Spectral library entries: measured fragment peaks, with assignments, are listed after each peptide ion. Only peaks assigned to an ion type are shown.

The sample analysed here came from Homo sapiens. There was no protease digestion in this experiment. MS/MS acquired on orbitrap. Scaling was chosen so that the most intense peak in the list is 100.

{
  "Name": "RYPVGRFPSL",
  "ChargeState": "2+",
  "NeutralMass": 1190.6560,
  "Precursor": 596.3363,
  "peak_list": [[1035.566, 48, "y9"], [872.501, 70, "y8"], [859.459, 54, "b7-NH3"], [712.391, 26, "b6-NH3"], [587.824, 100, "p-NH3²⁺"], [587.330, 22, "p-H2O²⁺"], [530.792, 16, "b9²⁺"], [438.747, 18, "b7²⁺"], [436.757, 13, "y8²⁺"], [365.213, 53, "b6²⁺"], [320.173, 19, "b2"], [316.188, 29, "y3"], [303.146, 11, "b2-NH3"], [292.178, 15, "a2"], [219.135, 20, "y2"], [185.093, 14, "internal-PS"], [136.076, 52, "imm(Y)"], [132.102, 17, "y1"], [120.081, 37, "imm(F)"], [112.088, 11, "imm(R-NH3)"], [86.097, 57, "imm(L/I)"]]
}
Probability: 0.99

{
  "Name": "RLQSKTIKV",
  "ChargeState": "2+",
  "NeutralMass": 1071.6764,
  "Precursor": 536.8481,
  "peak_list": [[827.510, 80, "b7"], [799.514, 74, "a7"], [714.424, 37, "b6"], [696.417, 14, "b6-H2O"], [613.379, 31, "b5"], [528.335, 11, "p-NH3²⁺"], [527.845, 17, "p-H2O²⁺"], [478.307, 100, "b8²⁺"], [414.259, 10, "b7²⁺"], [405.255, 9, "b7-H2O²⁺"], [357.719, 11, "b6²⁺"], [348.712, 19, "b6-H2O²⁺"], [246.182, 56, "y2"], [229.155, 14, "y2-NH3"], [86.097, 21, "imm(L/I)"], [84.081, 44, "imm(K-NH3)"]]
}
Probability: 0.99

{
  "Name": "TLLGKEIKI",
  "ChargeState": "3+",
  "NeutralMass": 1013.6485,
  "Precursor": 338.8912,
  "peak_list": [[800.528, 3, "y7"], [687.443, 25, "y6"], [669.432, 13, "y6-H2O"], [513.339, 3, "b5"], [502.330, 5, "y4"], [484.313, 5, "y4-H2O"], [457.310, 2, "y8²⁺"], [428.250, 25, "internal-LGKE"], [400.767, 14, "y7²⁺"], [373.281, 5, "y3"], [371.230, 4, "internal-KEI"], [344.225, 17, "y6²⁺"], [315.715, 2, "y5²⁺"], [315.168, 5, "internal-GKE"], [299.210, 4, "internal-LGK"], [297.155, 3, "internal-GKE-H2O"], [260.198, 12, "y2"], [242.187, 4, "y2-H2O"], [227.177, 3, "internal-LL"], [215.140, 8, "b2"], [199.181, 15, "internal-LL-CO"], [187.145, 88, "y3²⁺"], [186.124, 11, "internal-GK"], [132.102, 13, "y1"], [86.097, 100, "imm(L/I)"], [84.081, 15, "imm(K-NH3)"], [84.045, 14, "imm(E-H2O)"], [74.061, 24, "a1"]]
}
Probability: 0.99

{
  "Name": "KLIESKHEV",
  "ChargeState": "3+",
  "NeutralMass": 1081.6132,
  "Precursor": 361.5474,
  "peak_list": [[954.527, 6, "y8"], [948.515, 5, "b8-NH3"], [841.445, 11, "y7"], [819.478, 4, "b7-NH3"], [818.491, 5, "b7-H2O"], [728.359, 13, "y6"], [710.349, 6, "y6-H2O"], [599.316, 22, "y5"], [581.311, 4, "y5-H2O"], [482.238, 4, "internal-ESKH"], [384.189, 13, "y3"], [338.245, 4, "b3-NH3"], [229.119, 10, "y2-H2O"], [225.160, 10, "b2-NH3"], [118.087, 9, "y1"], [110.072, 11, "imm(H)"], [102.056, 14, "imm(E)"], [86.097, 37, "imm(L/I)"], [84.082, 100, "imm(K-NH3)"], [84.045, 8, "imm(E-H2O)"]]
}
Probability: 0.99

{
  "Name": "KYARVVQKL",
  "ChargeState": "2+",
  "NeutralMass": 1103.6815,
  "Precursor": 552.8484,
  "peak_list": [[1104.692, 50, "p"], [973.599, 22, "b8"], [956.585, 11, "b8-NH3"], [845.493, 37, "b7"], [828.466, 14, "b7-NH3"], [817.509, 7, "a7"], [813.536, 6, "y7"], [717.434, 12, "b6"], [689.451, 7, "a6"], [260.197, 15, "y2"], [136.076, 30, "imm(Y)"], [112.087, 15, "imm(R-NH3)"], [86.097, 12, "imm(L/I)"], [84.082, 100, "imm(K-NH3)"]]
}
Probability: 0.99